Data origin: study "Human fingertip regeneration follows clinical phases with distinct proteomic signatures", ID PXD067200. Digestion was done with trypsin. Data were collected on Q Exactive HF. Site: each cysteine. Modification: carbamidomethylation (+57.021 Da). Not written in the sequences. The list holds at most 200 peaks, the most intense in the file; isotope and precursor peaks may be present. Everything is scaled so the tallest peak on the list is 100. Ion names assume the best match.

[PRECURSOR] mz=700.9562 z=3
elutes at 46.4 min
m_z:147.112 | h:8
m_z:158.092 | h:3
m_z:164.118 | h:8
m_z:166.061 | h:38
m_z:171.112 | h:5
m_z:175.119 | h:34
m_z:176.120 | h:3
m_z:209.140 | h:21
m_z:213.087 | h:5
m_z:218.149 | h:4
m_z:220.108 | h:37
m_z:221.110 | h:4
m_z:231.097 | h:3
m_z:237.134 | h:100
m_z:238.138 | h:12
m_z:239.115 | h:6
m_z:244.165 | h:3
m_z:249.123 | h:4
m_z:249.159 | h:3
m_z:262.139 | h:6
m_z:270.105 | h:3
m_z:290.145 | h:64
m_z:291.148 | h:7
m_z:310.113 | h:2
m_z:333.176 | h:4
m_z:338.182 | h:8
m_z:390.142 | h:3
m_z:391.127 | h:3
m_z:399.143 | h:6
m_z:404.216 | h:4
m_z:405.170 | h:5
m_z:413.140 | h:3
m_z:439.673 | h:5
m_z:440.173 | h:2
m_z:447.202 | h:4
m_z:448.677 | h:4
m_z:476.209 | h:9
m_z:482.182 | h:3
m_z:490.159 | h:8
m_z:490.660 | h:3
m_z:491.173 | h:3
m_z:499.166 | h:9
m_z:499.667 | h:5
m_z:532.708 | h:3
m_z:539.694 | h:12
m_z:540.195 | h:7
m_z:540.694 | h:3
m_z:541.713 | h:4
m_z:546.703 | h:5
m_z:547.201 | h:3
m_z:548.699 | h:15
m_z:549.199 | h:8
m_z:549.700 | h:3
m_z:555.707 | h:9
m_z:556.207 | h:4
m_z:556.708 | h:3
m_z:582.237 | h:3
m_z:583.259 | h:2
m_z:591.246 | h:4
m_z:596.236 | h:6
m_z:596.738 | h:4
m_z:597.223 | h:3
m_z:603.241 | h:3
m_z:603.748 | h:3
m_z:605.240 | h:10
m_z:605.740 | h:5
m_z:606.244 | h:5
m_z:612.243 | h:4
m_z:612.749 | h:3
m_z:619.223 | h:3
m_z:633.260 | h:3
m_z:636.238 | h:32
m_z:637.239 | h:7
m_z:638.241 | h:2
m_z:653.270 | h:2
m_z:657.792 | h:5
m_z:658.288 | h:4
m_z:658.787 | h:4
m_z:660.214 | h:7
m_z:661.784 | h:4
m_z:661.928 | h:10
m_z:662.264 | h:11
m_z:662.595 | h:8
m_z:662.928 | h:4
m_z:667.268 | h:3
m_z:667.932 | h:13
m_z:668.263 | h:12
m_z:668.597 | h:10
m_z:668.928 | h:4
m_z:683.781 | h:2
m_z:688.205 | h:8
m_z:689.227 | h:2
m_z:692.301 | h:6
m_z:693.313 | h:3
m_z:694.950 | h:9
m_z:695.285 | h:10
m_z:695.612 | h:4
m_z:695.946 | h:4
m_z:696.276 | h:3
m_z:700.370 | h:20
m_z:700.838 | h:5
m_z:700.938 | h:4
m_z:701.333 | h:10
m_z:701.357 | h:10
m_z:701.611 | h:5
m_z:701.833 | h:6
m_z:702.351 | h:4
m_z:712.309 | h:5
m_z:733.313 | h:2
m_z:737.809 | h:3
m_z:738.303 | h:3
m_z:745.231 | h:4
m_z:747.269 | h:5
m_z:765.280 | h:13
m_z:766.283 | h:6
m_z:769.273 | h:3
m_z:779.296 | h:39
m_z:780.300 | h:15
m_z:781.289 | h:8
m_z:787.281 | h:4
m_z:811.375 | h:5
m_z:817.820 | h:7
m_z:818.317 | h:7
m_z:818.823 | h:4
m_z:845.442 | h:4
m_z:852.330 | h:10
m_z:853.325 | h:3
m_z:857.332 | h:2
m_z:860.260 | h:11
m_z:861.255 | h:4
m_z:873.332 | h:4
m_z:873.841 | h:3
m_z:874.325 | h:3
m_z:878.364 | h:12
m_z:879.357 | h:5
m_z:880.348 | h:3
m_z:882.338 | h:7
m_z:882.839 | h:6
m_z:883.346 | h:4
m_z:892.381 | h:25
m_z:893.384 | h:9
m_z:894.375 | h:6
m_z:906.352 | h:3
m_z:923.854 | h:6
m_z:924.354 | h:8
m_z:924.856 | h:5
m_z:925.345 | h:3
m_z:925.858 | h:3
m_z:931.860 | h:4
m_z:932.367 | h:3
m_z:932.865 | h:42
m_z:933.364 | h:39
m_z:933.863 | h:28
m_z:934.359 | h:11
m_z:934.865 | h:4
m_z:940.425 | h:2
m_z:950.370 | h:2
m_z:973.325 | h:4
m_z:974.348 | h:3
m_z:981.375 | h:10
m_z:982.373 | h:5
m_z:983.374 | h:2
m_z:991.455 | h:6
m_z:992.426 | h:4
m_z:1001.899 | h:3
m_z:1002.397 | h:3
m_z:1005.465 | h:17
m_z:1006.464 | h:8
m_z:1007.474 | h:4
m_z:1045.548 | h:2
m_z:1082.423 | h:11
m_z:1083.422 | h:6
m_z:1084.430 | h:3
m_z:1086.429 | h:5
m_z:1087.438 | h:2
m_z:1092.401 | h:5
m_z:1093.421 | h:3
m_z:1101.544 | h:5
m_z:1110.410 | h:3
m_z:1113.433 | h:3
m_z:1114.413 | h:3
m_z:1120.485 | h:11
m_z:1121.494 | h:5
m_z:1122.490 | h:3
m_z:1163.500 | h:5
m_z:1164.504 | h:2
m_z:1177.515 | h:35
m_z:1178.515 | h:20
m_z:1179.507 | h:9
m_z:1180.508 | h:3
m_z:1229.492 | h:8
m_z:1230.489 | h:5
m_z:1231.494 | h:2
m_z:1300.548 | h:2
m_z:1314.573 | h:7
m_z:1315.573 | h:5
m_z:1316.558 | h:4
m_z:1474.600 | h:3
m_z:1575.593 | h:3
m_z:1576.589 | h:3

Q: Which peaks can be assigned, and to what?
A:
* 237.134 = b2
* 290.145 = y2
* 932.865 = y15++
* 779.296 = y6
* 933.364 = y15++ isotope
* 1177.515 = y10
* 175.119 = y1
* 636.238 = y5
* 933.863 = y15++ 2nd isotope
* 892.381 = y7
* 209.140 = a2
* 1178.515 = y10 isotope
* 1005.465 = y8
* 780.300 = y6 isotope
* 548.699 = b9++
* 667.932 = y16+++
* 539.694 = b9-H2O++
* 238.138 = b2 isotope
* 668.263 = y16+++ isotope
* 1120.485 = y9
* 934.359 = y15++ 3rd isotope
* 695.285 = precursor-H2O+++ isotope
* 668.597 = y16+++ 2nd isotope
* 605.240 = b10++
* 893.384 = y7 isotope
* 476.209 = y4
* 694.950 = precursor-H2O+++
* 924.354 = y15-H2O++ isotope
* 338.182 = b3
* 490.159 = E[Methyl]CAD internal
* 1006.464 = y8 isotope
* 549.199 = b9++ isotope
* 1314.573 = y11
* 637.239 = y5 isotope
* 540.195 = b9-H2O++ isotope
* 818.317 = y13++ isotope
* 817.820 = y13++
* 882.338 = y14++
* 291.148 = y2 isotope
* 239.115 = HT internal
* 596.236 = b10-H2O++
* 923.854 = y15-H2O++
* 882.839 = y14++ isotope
* 605.740 = b10++ isotope
* 1121.494 = y9 isotope
* 405.170 = y3
* 213.087 = TE-H2O internal
* 924.856 = y15-H2O++ 2nd isotope
* 1315.573 = y11 isotope
* 657.792 = y11++
* 606.244 = b10++ 2nd isotope
* 873.332 = y14-H2O++
* 818.823 = y13++ 2nd isotope
* 658.288 = y11++ isotope
* 1007.474 = y8 2nd isotope
* 668.928 = y16+++ 3rd isotope
* 658.787 = y11++ 2nd isotope
* 883.346 = y14++ 2nd isotope
* 787.281 = b6
* 596.738 = b10-H2O++ isotope
* 661.784 = b11++
* 1474.600 = y12
* 391.127 = TEC internal
* 737.809 = y12++
* 873.841 = y14-H2O++ isotope
* 540.694 = b9-H2O++ 2nd isotope
* 231.097 = TE internal
* 158.092 = y1-NH3
* 549.700 = b9++ 2nd isotope
* 769.273 = b6-H2O
* 176.120 = y1 isotope
* 1122.490 = y9 2nd isotope
* 482.182 = b8-H2O++
* 906.352 = b15++
* 733.313 = b12++
* 310.113 = y5-NH3++
* 638.241 = y5 2nd isotope

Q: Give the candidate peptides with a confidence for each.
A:
#1 VHTECCHGDLLE[Methyl]CADDR | probable, 85%